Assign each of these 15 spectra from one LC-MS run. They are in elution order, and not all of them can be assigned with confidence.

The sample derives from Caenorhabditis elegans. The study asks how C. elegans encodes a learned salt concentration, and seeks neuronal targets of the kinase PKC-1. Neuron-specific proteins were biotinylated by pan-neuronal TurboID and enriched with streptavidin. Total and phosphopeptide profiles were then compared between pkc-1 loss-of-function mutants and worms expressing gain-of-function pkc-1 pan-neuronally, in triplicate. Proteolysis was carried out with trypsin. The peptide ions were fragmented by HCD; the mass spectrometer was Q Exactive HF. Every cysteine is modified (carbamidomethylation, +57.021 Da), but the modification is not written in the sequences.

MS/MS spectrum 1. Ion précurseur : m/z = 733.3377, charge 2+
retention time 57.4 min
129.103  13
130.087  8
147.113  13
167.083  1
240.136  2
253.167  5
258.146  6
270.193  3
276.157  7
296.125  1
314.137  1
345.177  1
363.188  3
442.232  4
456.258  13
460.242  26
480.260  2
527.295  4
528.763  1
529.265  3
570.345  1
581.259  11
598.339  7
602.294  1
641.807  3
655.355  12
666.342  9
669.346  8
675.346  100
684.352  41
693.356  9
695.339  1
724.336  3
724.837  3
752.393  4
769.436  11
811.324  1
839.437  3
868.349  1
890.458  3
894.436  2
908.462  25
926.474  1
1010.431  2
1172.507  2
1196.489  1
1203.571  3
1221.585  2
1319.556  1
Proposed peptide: IRADAAGPSS[Phospho]PSEK (very high)
PTMs: phosphorylation on S10
Elemental formula: C57H97N18O25P
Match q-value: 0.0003
Assignments:
684.352 parent-H3PO4(2+)
460.242 y4
908.462 b10-H3PO4
456.258 b4
147.113 y1
129.103 y1-H2O
655.355 b7
130.087 y1-NH3
598.339 b6
276.157 y2
258.146 y2-H2O
253.167 b2-NH3
442.232 y4-H2O
527.295 b5
270.193 b2
724.837 parent-H2O(2+) iso1
724.336 parent-H2O(2+)
363.188 y3
529.265 y5-H3PO4
839.437 b9
1010.431 y10
1172.507 b12-H2O
1221.585 b13-H3PO4
1319.556 b13
868.349 y8
296.125 PSE-H2O internal
345.177 y3-H2O
314.137 PSE internal
811.324 y7
1196.489 y12

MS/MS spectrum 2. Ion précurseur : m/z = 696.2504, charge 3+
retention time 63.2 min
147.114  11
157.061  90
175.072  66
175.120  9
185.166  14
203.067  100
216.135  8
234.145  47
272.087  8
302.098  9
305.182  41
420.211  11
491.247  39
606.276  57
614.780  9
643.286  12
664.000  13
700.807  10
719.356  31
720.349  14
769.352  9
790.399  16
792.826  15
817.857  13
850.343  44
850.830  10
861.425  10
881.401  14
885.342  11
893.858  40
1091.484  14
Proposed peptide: SDSDS[Phospho]DDGHDDAALDADASK (high)
PTMs: phosphorylation on S5
Elemental formula: C76H116N23O44P
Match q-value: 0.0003
Assignments:
203.067 b2
175.072 a2
606.276 y6
234.145 y2
850.343 y17-H3PO4(2+)
305.182 y3
893.858 y18-H3PO4(2+)
491.247 y5
719.356 y7
790.399 y8
792.826 y16-H3PO4(2+)
1091.484 y11
643.286 y13(2+)
420.211 y4
147.114 y1
861.425 y9
700.807 y14(2+)
614.780 y12(2+)
302.098 DDA internal
216.135 y2-H2O
272.087 b3-H2O

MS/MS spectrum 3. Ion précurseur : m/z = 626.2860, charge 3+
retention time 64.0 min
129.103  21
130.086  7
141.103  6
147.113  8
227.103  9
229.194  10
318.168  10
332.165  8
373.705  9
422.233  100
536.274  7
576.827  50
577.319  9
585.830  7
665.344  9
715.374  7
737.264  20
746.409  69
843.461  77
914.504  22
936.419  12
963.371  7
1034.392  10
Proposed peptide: DSS[Phospho]PRNPEAPPIQSSSK (moderate); else DS[Phospho]SPRNPEAPPIQSSSK (very low)
The site of the modification is ambiguous.
Assignments for the leading candidate:
422.233 y8(2+)
843.461 y8
746.409 y7
914.504 y9
129.103 y1-H2O
737.264 b6
936.419 b9-H3PO4
1034.392 b9
665.344 PRNPEA internal
227.103 PE internal
373.705 y7(2+)
147.113 y1
536.274 y5
130.086 y1-NH3
963.371 b8

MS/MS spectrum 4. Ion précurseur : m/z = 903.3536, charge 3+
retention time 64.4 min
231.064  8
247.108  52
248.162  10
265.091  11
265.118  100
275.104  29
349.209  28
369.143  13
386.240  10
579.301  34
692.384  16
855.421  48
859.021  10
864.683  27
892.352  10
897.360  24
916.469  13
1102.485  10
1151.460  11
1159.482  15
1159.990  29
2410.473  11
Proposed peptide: EYDDNDDETRS[Phospho]EAGDSHITETTK (low); else EYDDNDDET[Phospho]RSEAGDSHITETTK (very low); else EYDDNDDETRSEAGDS[Phospho]HITETTK (very low)
The site of the modification is ambiguous.
Assignments for the leading candidate:
265.118 a2
579.301 y5
275.104 b2-H2O
1159.990 y21-H3PO4(2+) iso1
349.209 y3
897.360 parent-H2O(3+)
692.384 y6
1159.482 y21-H3PO4(2+)
916.469 y8
248.162 y2
231.064 DD internal

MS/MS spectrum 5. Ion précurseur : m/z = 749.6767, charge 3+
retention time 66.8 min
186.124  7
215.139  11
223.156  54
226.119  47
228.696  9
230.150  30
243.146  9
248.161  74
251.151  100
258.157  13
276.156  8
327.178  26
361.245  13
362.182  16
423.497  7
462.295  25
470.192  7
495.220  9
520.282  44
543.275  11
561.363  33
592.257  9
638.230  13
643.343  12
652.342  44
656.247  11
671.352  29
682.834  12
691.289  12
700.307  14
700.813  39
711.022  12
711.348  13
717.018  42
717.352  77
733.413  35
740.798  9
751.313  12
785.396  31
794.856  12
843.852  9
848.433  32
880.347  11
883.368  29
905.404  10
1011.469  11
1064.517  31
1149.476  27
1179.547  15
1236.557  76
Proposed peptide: RTS[Phospho]SGSLNKGDSEDGDVTLTK (low); else RTSS[Phospho]GSLNKGDSEDGDVTLTK (very low)
The site of the modification is ambiguous.
Assignments for the leading candidate:
717.352 parent-H3PO4(3+) iso1
1236.557 y12
248.161 y2
717.018 parent-H3PO4(3+)
733.413 y7
561.363 y5
848.433 y8
1064.517 y10
785.396 b8-H3PO4
230.150 y2-H2O
883.368 b8
671.352 b7-H3PO4
327.178 b3-H3PO4
462.295 y4
1179.547 y11
700.307 b13(2+)
361.245 y3
258.157 b2
638.230 b6-H2O
682.834 y13(2+)
794.856 b16-H3PO4(2+)
691.289 b13-H2O(2+)
751.313 b7-H2O
1011.469 b9
543.275 b11-H3PO4(2+)
656.247 b6
215.139 TL internal
243.146 NK internal
592.257 b11(2+)
186.124 KG internal

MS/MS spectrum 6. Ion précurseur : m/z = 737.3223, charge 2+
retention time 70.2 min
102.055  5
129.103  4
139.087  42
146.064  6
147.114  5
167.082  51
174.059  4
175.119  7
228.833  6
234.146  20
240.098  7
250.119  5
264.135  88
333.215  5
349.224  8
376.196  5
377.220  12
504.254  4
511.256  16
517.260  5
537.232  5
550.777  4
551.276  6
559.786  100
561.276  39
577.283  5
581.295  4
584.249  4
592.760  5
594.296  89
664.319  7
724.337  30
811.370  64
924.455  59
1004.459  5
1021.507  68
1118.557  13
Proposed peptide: STS[Phospho]PPLSYGQSNR (high)
PTMs: phosphorylation on S3
Elemental formula: C58H93N18O25P
Assignments:
559.786 y10(2+)
594.296 y11-H3PO4(2+)
1021.507 y9
811.370 y7
924.455 y8
561.276 y5
724.337 y6
511.256 y9(2+)
1118.557 y10
175.119 y1
551.276 y10-NH3(2+)
376.196 y3
550.777 y10-H2O(2+)
504.254 y4

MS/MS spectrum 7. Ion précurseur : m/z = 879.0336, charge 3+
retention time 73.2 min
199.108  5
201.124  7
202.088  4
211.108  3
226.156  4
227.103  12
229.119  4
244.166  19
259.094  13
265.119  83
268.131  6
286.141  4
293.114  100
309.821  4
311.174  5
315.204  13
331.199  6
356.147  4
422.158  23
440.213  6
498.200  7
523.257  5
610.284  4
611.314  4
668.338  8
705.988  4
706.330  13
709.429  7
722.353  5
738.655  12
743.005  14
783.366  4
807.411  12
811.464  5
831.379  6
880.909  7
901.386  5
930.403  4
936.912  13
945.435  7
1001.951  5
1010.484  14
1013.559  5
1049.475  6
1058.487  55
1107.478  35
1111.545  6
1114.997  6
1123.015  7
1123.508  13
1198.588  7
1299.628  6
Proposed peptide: YEEPEEVRPPSGS[Phospho]EADDESHAPK (low); else YEEPEEVRPPS[Phospho]GSEADDESHAPK (low)
The site of the modification is ambiguous.
Assignments for the leading candidate:
293.114 b2
265.119 a2
1058.487 y20-H3PO4(2+)
1107.478 y20(2+)
422.158 b3
244.166 y2
315.204 y3
259.094 EE internal
1123.508 y21-H3PO4(2+) iso1
227.103 EP internal
738.655 y20(3+)
668.338 y6
945.435 y18-H3PO4(2+)
201.124 EV-CO internal
880.909 y17-H3PO4(2+)
1123.015 y21-H3PO4(2+)
831.379 y16-H3PO4(2+)
199.108 EP-CO internal
783.366 y7
611.314 PEEVR internal
356.147 EEP internal
229.119 EV internal
226.156 y2-H2O
211.108 EV-H2O internal

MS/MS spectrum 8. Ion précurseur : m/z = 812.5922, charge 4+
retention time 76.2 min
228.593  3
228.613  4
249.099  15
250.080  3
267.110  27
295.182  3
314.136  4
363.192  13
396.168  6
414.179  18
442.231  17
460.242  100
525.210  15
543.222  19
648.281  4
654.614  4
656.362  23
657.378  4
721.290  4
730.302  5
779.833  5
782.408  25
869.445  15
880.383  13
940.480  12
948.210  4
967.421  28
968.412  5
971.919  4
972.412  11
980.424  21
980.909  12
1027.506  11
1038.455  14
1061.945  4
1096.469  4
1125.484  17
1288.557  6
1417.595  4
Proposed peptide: EHFEPEDDHSHVVGSQEYSASGS[Phospho]PVPSEK (very high)
PTMs: phosphorylation on S23
Elemental formula: C135H196N37O55P
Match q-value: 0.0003
Assignments:
460.242 y4
967.421 y9
267.110 b2
782.408 y8-H3PO4
656.362 y6
980.424 b17(2+)
543.222 b4
414.179 b3
1125.484 y11
442.231 y4-H2O
249.099 b2-H2O
525.210 b4-H2O
869.445 y9-H3PO4
1038.455 y10
880.383 y8
363.192 y3
940.480 y10-H3PO4
1027.506 y11-H3PO4
1288.557 y12
396.168 b3-H2O
779.833 b13(2+)
730.302 b12(2+)
1096.469 b19-H2O(2+)
1417.595 y13
314.136 PSE internal
721.290 b12-H2O(2+)
1061.945 b18(2+)

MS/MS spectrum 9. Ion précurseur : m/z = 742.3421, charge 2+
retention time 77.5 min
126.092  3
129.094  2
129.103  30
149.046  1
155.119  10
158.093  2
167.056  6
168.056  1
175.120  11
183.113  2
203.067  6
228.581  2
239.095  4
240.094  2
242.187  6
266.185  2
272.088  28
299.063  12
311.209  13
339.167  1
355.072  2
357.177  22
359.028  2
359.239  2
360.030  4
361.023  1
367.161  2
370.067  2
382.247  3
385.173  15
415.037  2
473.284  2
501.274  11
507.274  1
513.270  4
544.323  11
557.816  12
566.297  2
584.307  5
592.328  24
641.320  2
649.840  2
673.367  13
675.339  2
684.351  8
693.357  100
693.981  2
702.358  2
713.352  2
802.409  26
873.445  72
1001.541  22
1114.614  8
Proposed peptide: SDS[Phospho]LKAEEANALR (very high)
PTMs: phosphorylation on S3
Elemental formula: C57H99N18O26P
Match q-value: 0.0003
Assignments:
693.357 parent-H3PO4(2+)
873.445 y8
272.088 b3-H3PO4
802.409 y7
592.328 y11-H3PO4(2+)
357.177 b7-H3PO4(2+)
1001.541 y9
385.173 b4-H3PO4
673.367 y6
557.816 y10(2+)
175.120 y1
501.274 y9(2+)
544.323 y5
1114.614 y10
242.187 LK internal
203.067 b2
584.307 b6-H3PO4
513.270 b5-H3PO4
370.067 b3
641.320 y11(2+)
473.284 y4
713.352 b7-H3PO4
359.239 y3
158.093 y1-NH3
649.840 y12-H3PO4(2+)

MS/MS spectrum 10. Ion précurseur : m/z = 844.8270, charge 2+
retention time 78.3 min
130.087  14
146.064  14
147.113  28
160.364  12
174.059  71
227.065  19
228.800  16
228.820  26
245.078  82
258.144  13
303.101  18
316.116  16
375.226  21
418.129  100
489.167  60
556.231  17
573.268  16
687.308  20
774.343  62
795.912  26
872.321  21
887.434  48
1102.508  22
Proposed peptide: [Acetyl]-MEDASQLSNS[Phospho]QNDK (high)
PTMs: acetylation on the N-terminus and phosphorylation on S10
Elemental formula: C62H102N19O32PS
Assignments:
418.129 b3
245.078 ED internal
174.059 b1
774.343 y7-H3PO4
489.167 b4
887.434 y8-H3PO4
147.113 y1
1102.508 y10-H3PO4
872.321 y7
687.308 y6-H3PO4
227.065 ED-H2O internal
303.101 b2
316.116 EDA internal
573.268 y5-H3PO4
130.087 y1-NH3
146.064 a1

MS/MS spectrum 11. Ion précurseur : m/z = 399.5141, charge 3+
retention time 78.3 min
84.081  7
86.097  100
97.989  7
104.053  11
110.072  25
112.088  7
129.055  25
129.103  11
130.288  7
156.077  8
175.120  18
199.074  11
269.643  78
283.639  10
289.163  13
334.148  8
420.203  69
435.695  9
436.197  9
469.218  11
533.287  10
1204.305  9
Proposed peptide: YHVS[Phospho]PLMNR (very high)
PTMs: phosphorylation on S4
Elemental formula: C49H78N15O16PS
Assignments:
86.097 immonium L/I
420.203 y3
110.072 immonium H
175.120 y1
289.163 y2
469.218 b4-H3PO4
104.053 immonium M
533.287 y4
283.639 b5-H3PO4(2+)
112.088 immonium R-NH3

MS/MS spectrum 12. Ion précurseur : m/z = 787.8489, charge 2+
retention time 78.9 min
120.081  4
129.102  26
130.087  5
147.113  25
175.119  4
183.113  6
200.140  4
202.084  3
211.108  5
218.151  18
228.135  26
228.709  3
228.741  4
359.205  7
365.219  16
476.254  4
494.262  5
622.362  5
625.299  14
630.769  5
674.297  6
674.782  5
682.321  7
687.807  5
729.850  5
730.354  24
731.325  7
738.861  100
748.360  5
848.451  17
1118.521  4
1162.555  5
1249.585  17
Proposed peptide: INSGGMS[Phospho]PEKEFAK (very high)
PTMs: phosphorylation on S7
Elemental formula: C64H104N17O25PS
Assignments:
738.861 parent-H3PO4(2+)
228.135 b2
129.102 y1-H2O
147.113 y1
218.151 y2
848.451 y7
1249.585 y12-H3PO4
365.219 y3
625.299 y12-H3PO4(2+)
682.321 y13-H3PO4(2+)
1162.555 y11-H3PO4
494.262 y4
630.769 y11(2+)
211.108 b2-NH3
130.087 y1-NH3
622.362 y5
200.140 a2
120.081 immonium F
476.254 y4-H2O
202.084 NS internal

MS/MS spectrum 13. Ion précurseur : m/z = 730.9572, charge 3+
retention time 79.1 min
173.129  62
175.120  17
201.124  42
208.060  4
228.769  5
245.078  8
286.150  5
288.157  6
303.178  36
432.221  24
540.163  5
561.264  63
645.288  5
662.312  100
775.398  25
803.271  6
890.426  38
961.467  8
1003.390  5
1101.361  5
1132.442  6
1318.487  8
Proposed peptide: SLSSAEDS[Phospho]EDEADLTEEQR (low); else SLSS[Phospho]AEDSEDEADLTEEQR (very low); else SLS[Phospho]SAEDSEDEADLTEEQR (very low)
The site of the modification is ambiguous.
Assignments for the leading candidate:
662.312 y5
561.264 y4
173.129 a2
201.124 b2
890.426 y7
303.178 y2
775.398 y6
432.221 y3
175.120 y1
961.467 y8
245.078 ED internal
1318.487 b13-H3PO4
288.157 b3
1132.442 b11-H3PO4
286.150 y2-NH3
1003.390 b10-H3PO4
645.288 y5-NH3
1101.361 b10

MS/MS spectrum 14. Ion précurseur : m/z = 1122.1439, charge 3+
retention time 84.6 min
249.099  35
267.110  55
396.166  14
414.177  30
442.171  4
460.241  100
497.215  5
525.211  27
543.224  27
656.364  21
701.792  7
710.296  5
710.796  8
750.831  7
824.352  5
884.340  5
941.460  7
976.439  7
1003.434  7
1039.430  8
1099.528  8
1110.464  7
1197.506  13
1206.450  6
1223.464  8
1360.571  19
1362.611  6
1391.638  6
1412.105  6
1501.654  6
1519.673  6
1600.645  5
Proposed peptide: EHFEPEDDHSPVVQTQEYSASES[Phospho]PVPSEK (high); else EHFEPEDDHSPVVQTQEYSAS[Phospho]ESPVPSEK (very low)
The site of the modification is ambiguous.
PTMs: phosphorylation on S23
Elemental formula: C141H207N36O58P
Assignments for the leading candidate:
460.241 y4
267.110 b2
249.099 b2-H2O
414.177 b3
525.211 b4-H2O
543.224 b4
656.364 y6
1360.571 y12
396.166 b3-H2O
1197.506 y11
1039.430 y9
1223.464 b10
710.796 b12(2+) iso1
1099.528 y11-H3PO4
941.460 y9-H3PO4
1110.464 y10
750.831 b13-H2O(2+)
1362.611 y25-H3PO4(2+)
1391.638 y13-H3PO4
884.340 b7
1600.645 y14-NH3
710.296 b12(2+)

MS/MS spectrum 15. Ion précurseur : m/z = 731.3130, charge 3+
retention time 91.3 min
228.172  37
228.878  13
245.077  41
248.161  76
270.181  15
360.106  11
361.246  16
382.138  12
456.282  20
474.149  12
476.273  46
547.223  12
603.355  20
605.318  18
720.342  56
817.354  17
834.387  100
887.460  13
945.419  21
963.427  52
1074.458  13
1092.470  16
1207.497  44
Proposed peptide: VKLDFS[Phospho]SQDEENDEDLTK (moderate); else VKLDFSS[Phospho]QDEENDEDLTK (very low)
The site of the modification is ambiguous.
Assignments for the leading candidate:
834.387 y7
248.161 y2
720.342 y6
963.427 y8
476.273 y4
1207.497 y10
245.077 DE internal
228.172 b2
945.419 y8-H2O
456.282 b4
603.355 b5
605.318 y5
817.354 y7-NH3
1092.470 y9
361.246 y3
887.460 b8-H3PO4
1074.458 y9-H2O
474.149 NDED internal
360.106 DED internal